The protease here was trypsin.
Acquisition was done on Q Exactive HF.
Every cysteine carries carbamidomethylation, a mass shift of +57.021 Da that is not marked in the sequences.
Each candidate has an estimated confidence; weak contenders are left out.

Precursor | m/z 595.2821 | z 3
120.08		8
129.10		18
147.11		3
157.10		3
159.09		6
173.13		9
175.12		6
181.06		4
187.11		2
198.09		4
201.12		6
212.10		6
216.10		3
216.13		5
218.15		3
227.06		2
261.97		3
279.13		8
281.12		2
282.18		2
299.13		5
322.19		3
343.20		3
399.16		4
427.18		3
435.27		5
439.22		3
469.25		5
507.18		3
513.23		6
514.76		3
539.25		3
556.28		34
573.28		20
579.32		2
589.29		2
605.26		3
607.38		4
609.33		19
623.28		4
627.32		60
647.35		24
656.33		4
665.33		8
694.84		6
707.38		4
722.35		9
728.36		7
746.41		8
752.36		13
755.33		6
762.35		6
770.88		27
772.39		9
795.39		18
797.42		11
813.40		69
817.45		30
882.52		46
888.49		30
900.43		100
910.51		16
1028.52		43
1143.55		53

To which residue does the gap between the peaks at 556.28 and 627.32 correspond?
The match is alanine (A): gap 71.04, residue mass 71.04.

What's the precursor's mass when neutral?
1782.824 Da = 3 × (m/z − 1.00728).

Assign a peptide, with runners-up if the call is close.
{"QDPNSVDKSWASFFR": 0.99}

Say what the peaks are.
y1 175.12 | y2 322.19 | y3 469.25 | y4 556.28 | y5 627.32 | y6 813.40 | y7 900.43 | y8 1028.52 | y8++ 514.76 | y9 1143.55 | y11++ 665.33 | y12++ 722.35 | y13++ 770.88 | y4-NH3 539.25 | y6-H2O 795.39 | y11-H2O++ 656.33 | b2-NH3 227.06 | b6-H2O 623.28 | a2 216.10 | SV internal 187.11 | PN internal 212.10 | KS internal 216.13 | PNS-H2O internal 281.12 | PNS internal 299.13 | VDK internal 343.20 | PNSVD internal 513.23 | Imm-F 120.08 | Imm-W 159.09

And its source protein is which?
2-oxoglutarate dehydrogenase, mitochondrial (PPAR00522_LOCUS21743, A0A7S0YTI5, Polytomella parva), residues 62 to 76.

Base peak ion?
The signal at m/z 900.43 corresponds to y7, namely the last 7 residues (SWASFFR), charge 1+.

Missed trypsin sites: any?
The chain stayed uncut after K8, which makes 1.

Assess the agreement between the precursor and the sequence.
The mass error is -4.5 ppm, as the calculated m/z is 595.2848.